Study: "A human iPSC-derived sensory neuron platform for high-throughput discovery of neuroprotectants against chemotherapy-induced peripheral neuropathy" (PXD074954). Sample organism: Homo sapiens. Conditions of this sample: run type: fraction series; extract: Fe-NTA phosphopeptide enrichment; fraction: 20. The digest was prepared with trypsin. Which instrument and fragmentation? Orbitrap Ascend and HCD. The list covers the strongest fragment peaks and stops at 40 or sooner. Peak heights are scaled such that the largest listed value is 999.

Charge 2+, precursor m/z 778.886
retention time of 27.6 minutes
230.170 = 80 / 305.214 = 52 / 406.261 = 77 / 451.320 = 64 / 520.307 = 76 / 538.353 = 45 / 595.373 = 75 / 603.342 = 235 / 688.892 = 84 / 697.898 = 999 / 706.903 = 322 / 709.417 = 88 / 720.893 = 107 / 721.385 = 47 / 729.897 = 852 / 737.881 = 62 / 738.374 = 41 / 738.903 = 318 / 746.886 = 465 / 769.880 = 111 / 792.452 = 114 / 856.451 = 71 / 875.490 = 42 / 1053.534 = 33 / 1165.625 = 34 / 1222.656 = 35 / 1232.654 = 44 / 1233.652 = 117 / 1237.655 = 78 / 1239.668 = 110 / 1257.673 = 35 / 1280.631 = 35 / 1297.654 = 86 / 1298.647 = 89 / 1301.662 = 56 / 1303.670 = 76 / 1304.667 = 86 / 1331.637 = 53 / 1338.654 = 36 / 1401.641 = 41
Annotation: {"y1 +K(tmtpro)": 451.320, "y2 +S": 538.353, "y3 +G": 595.373, "y4 +N": 709.417, "y5 +M(ox)": 856.451, "b1 +(tmtpro)-T": 406.261, "b2 +N": 520.307, "y5-CH4SO": 792.452, "y7-H3PO4": 1053.534, "b3-H3PO4": 603.342, "p-H3PO4 2+": 729.897, "p-CH4SO 2+": 746.886, "p-H2O 2+": 769.880, "whole tag": 305.214}
Likeliest peptide: (tmtpro)-TNT(ph)M(ox)NGSK(tmtpro) (99%)
Modified residues: a TMTpro tag on the N-terminus, phosphorylation on T3, oxidation on M4 and a TMTpro tag on K8
Elemental formula: C48[13C]14H108N13[15N]4O24PS
Monoisotopic mass: 1555.7563 Da
Explained intensity: 43%
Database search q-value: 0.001
Taxon: Homo sapiens
Residues whose order the peaks leave open: none